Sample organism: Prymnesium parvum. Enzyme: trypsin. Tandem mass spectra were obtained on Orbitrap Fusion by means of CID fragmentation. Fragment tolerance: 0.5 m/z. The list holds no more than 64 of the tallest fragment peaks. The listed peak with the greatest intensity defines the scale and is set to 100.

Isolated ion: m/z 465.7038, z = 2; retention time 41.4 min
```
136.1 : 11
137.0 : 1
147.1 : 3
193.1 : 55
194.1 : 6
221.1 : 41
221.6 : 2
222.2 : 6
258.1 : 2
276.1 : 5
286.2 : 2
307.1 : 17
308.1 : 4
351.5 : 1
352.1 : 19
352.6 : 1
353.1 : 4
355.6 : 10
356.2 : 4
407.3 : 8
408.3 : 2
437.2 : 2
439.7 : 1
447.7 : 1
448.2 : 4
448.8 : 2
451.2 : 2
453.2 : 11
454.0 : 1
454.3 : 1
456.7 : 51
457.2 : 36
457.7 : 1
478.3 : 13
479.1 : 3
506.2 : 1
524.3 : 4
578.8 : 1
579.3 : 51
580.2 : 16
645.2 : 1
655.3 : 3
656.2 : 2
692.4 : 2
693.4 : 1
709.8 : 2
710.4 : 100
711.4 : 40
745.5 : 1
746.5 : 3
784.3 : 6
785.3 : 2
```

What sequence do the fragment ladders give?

The precursor, m/z 465.7038 with charge state 2+, has neutral mass 929.393 Da.

Starting from water plus a proton (19.018), the y series reads from the C-terminus:
y1 147.1: +128.1 = K/Q
y2 276.1: +129.0 = E
y3 407.3: +131.2 = M
y4 478.3: +71.0 = A
y5 579.3: +101.0 = T
y6 710.4: +131.1 = M
How far from the last y ion to MH+? 220.0 = a gap consistent with G + Y

b ladder from the N-terminus, baseline proton = 1.007:
b2 221.1: +220.1 = a gap consistent with G + Y
b3 352.1: +131.0 = M
b4 453.2: +101.1 = T
b5 524.3: +71.1 = A
b6 655.3: +131.0 = M
b7 784.3: +129.0 = E
What remains between the final b ion and the whole peptide (MH+, less water)? 128.1 = K/Q

Sequence with mass gaps: (220.1 Da)MTAME(K/Q).

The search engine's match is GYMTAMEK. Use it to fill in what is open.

- GY: calculated 220.085, observed 220.1
Total: 929.399 Da calculated, 929.393 Da from the precursor.

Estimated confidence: almost certain, 99%
Ion assignments:
m/z 147.1: y1
m/z 276.1: y2
m/z 407.3: y3
m/z 478.3: y4
m/z 579.3: y5
m/z 710.4: y6
m/z 355.6: y6++
m/z 437.2: y7++
m/z 221.1: b2
m/z 352.1: b3
m/z 453.2: b4
m/z 524.3: b5
m/z 655.3: b6
m/z 784.3: b7
m/z 692.4: y6-H2O
m/z 193.1: a2
m/z 456.7: prec-H2O++
m/z 136.1: imm. Y
m/z 408.3: y3 M+1
m/z 454.0: b4 M+1
m/z 479.1: y4 M+1
m/z 580.2: y5 M+1
m/z 656.2: b6 M+1
m/z 693.4: y6-H2O M+1
m/z 711.4: y6 M+1
m/z 785.3: b7 M+1